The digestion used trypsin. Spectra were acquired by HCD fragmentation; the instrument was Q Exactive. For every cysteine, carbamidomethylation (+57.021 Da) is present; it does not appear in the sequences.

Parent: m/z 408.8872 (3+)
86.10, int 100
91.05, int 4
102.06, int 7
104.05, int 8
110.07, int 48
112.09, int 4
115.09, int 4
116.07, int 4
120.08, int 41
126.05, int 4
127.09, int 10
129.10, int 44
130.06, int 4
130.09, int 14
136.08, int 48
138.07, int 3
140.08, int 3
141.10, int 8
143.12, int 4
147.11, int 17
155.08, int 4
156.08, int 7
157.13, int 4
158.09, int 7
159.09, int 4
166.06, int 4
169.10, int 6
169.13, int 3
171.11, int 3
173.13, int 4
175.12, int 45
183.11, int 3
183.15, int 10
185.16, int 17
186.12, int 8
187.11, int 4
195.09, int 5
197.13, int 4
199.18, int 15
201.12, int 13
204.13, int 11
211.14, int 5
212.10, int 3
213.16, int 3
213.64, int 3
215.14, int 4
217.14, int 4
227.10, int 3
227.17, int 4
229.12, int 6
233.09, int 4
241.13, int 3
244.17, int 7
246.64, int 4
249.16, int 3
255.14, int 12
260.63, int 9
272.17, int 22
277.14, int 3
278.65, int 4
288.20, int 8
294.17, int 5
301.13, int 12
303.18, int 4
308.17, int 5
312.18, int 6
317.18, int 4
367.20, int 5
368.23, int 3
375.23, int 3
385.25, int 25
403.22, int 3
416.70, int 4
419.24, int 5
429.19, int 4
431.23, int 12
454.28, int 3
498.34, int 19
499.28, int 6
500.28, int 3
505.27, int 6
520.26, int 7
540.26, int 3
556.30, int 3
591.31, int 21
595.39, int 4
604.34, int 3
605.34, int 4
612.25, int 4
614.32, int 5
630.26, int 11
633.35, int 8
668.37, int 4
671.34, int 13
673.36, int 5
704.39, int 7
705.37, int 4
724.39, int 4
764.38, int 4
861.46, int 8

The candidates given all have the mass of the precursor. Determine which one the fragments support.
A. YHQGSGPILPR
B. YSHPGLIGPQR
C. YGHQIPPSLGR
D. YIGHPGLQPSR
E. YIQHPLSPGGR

YHQGSGPILPR (A).

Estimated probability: 99%
Annotation: y1 (175.12) | y2 (272.17) | y3 (385.25) | y4 (498.34) | y5 (595.39) | b2 (301.13) | b3 (429.19) | b6 (630.26) | y1-NH3 (158.09) | y2-NH3 (255.14) | y3-NH3 (368.23) | b6-H2O (612.25) | immonium L/I (86.10) | immonium H (110.07) | immonium R-NH3 (112.09) | immonium Y (136.08)